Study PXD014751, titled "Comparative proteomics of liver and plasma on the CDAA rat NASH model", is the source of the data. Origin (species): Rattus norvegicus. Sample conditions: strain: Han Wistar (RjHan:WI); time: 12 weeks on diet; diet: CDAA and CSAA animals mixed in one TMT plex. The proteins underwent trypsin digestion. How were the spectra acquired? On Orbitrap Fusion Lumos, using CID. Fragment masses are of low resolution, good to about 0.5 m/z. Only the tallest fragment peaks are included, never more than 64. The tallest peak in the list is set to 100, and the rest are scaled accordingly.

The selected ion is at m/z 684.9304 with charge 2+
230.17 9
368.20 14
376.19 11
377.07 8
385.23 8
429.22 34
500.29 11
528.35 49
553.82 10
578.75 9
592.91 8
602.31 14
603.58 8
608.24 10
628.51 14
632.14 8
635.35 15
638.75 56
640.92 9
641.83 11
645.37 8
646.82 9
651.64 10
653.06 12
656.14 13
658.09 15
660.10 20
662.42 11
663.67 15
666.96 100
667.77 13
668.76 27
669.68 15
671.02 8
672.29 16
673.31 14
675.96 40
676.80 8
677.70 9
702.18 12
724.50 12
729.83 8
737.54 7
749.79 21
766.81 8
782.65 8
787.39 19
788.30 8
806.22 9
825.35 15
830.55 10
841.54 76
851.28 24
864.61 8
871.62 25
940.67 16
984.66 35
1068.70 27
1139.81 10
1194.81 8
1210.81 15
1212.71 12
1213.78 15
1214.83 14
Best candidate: (+229.16)-AGAVPVFIPLR (prob. 99%)
Mods: a TMT 6/10/11-plex tag on the N-terminus
Calculated monoisotopic mass: 1367.8492 Da
Error: -2.2 ppm
Explained intensity: 32%
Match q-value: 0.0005
Protein match: Kynurenine--oxoglutarate transaminase 3 (Kyat3, Q58FK9)
Protein positions: 169-179
Taxon: Rattus norvegicus
Measured neutral mass: 1367.846 Da
Order not shown by the fragments: G2-A3, P5-V6, P9-L10
Matched peaks:
  385.23 y3
  429.22 b3
  500.29 a4
  528.35 b4
  645.37 y5
  675.96 precursor-H2O^2
  724.50 b6
  841.54 y7
  871.62 b7
  940.67 y8
  984.66 b8
  1068.70 y10
  1194.81 b10